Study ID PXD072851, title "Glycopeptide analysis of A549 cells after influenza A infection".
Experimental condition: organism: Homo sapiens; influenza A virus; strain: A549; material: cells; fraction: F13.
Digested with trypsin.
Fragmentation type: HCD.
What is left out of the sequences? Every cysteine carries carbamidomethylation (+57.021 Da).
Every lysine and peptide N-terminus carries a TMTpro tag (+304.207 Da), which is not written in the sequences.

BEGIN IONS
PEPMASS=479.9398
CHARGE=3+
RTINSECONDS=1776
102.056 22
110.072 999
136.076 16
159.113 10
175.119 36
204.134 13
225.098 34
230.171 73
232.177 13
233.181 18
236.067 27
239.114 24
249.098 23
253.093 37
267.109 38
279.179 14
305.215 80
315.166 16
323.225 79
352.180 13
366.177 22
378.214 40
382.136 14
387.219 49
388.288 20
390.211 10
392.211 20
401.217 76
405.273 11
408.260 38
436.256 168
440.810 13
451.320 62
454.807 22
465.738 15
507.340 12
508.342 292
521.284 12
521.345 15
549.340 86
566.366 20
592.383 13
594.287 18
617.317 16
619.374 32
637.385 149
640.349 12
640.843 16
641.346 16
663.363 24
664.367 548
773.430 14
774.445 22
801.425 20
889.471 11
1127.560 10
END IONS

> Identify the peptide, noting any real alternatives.
1. MLDHEGK, 99%

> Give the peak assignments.
110.072 → H immonium
664.367 → b3
508.342 → y2
436.256 → b1
637.385 → y3
549.340 → b2
305.215 → cleaved tag
401.217 → b4^2+
451.320 → y1
267.109 → internal HE
408.260 → a1
253.093 → internal DH
225.098 → internal DH-CO
619.374 → y3-H2O
239.114 → internal HE-CO
249.098 → internal HE-H2O
774.445 → y4
366.177 → internal LDH
102.056 → E immonium
801.425 → b4
392.211 → b4-H2O^2+
465.738 → b5^2+
521.345 → a2
382.136 → internal DHE
773.430 → a4
889.471 → y5